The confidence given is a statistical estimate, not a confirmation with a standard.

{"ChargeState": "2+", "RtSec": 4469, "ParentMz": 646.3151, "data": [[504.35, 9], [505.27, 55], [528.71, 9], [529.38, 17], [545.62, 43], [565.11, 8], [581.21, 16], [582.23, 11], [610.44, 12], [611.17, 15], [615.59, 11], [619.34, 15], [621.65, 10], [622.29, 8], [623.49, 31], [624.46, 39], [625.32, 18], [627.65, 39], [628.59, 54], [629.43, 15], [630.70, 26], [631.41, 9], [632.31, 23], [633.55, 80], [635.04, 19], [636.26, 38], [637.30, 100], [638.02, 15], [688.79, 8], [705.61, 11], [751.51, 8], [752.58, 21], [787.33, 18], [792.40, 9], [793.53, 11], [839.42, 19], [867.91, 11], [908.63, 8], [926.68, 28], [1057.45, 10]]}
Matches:
  FSMSSLQGC[Carbamidomethyl]IR[Label:13C(6)]	75%
Precursor neutral mass: 1290.616 Da
Labelled peaks: 529.38 [y_9(2+)] | 622.29 [y_5-NH3] | 637.30 [p-H2O(2+)] | 752.58 [y_6] | 839.42 [y_7] | 908.63 [y_8-H2O] | 926.68 [y_8] | 1057.45 [y_9]

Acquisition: The sample was prepared from Saccharomyces cerevisiae. Experimental condition: material: mother cells; treatment: alpha-factor synchronization; time: one cell cycle after G1 release; fraction: fraction 22. enzyme=trypsin. For these measurements the instrument was LTQ Orbitrap. Low-resolution MS/MS; allow 0.5 m/z on fragment masses.